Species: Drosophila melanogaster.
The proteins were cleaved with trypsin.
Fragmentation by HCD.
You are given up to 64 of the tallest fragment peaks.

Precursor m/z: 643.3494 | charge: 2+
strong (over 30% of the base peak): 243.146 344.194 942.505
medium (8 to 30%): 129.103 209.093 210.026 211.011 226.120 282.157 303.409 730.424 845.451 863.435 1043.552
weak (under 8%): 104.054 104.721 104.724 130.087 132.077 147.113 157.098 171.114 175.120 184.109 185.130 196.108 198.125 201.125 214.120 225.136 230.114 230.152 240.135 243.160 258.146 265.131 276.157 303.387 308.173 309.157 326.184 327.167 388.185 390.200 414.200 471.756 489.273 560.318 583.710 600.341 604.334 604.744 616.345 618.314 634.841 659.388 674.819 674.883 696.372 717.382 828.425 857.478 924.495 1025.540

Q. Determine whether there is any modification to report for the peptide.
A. Yes, it bears deamidation on N5.

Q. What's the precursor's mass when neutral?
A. The neutral mass is 1284.684 Da, from (m/z − 1.00728) × 2.

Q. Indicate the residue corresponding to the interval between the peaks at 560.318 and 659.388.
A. The two peaks differ by 99.070; this matches valine (V), residue mass 99.068.

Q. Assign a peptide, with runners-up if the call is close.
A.
* NKTPN(deam)AVAGAVSR | 99%

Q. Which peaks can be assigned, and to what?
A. 942.505 [y10], 243.146 [b2], 344.194 [b3], 730.424 [y8], 845.451 [y9], 226.120 [b2-NH3], 1043.552 [y11], 258.146 [AVS internal], 471.756 [y10++], 560.318 [y6], 326.184 [b3-H2O], 327.167 [b3-NH3], 924.495 [y10-H2O], 659.388 [y7], 1025.540 [y11-H2O], 225.136 [b2-H2O], 175.120 [y1], 828.425 [y9-NH3], 230.152 [KT internal], 240.135 [AVS-H2O internal], 634.841 [parent-NH3++], 171.114 [AV internal]

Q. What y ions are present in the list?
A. y1, y6, y7, y8, y9, y10 and y11.

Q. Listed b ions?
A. b2 and b3.